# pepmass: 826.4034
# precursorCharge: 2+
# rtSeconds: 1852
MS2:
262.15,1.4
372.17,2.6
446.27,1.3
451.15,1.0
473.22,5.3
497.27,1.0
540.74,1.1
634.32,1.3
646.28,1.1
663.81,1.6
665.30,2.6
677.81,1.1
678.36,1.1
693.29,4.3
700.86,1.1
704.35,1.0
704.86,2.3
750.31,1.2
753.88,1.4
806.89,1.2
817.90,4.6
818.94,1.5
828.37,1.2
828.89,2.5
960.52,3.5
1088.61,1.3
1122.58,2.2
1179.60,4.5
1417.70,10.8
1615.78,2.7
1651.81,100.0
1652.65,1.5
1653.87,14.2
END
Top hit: FSHTGYGDEIVAISR 99%
PTMs: none | Molecular formula: C73H110N20O24 | Calculated mass: 1650.8002 Da | Error: -4.8 ppm | Bonds covered: 8 of 14 | From protein: Glycosyltransferase (CCNA_01065, A0A0H3C5G2) | Protein positions: 164-178 | Measured neutral mass: 1650.792 Da
Interpreted peaks:
mz,ion
262.15,y2
372.17,b3
446.27,y4
473.22,b4
665.30,a6
693.29,b6
750.31,b7
817.90,parent-NH3^2
1122.58,y10
1179.60,y11
1417.70,y13
1651.81,parent

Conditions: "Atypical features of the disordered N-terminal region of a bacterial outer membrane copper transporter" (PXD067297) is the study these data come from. The sample material stems from Caulobacter vibrioides NA1000. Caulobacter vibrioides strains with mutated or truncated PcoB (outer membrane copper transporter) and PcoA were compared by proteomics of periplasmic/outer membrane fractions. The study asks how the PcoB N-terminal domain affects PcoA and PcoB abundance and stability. Experimental condition: strain: NA1000; medium: PYE. Enzymatic digestion was performed using trypsin. Spectra were acquired on timsTOF Pro.